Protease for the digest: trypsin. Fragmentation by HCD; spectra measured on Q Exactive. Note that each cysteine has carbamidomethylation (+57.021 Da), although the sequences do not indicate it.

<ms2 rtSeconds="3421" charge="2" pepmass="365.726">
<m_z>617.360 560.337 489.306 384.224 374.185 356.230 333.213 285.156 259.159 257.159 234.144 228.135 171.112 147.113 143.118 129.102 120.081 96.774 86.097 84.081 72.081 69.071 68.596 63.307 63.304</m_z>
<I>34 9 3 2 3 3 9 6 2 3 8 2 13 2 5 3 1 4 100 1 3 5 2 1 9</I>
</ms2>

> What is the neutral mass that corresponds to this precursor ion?
729.437 Da = 2 × (m/z − 1.00728).

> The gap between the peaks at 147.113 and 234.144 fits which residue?
Taking the difference yields 87.031, in agreement with serine (S), residue mass 87.032.

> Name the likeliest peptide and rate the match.
IGAGVVSK
Match probability: 0.99
Competing matches: none close

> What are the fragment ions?
72.081 is imm V | 84.081 is imm K-NH3 | 86.097 is imm L/I | 129.102 is y1-H2O+ | 143.118 is a2+ | 147.113 is y1+ | 171.112 is b2+ | 228.135 is int AGV | 234.144 is y2+ | 285.156 is int GAGV | 333.213 is y3+ | 489.306 is y5+ | 560.337 is y6+ | 617.360 is y7+

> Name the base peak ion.
m/z 86.097 is imm L/I: the immonium ion of leucine or isoleucine.

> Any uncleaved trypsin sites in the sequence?
None were missed.

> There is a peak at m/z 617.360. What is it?
The peak at m/z 617.360 is the ion y7+, which here means the last 7 residues (GAGVVSK), charge 1+.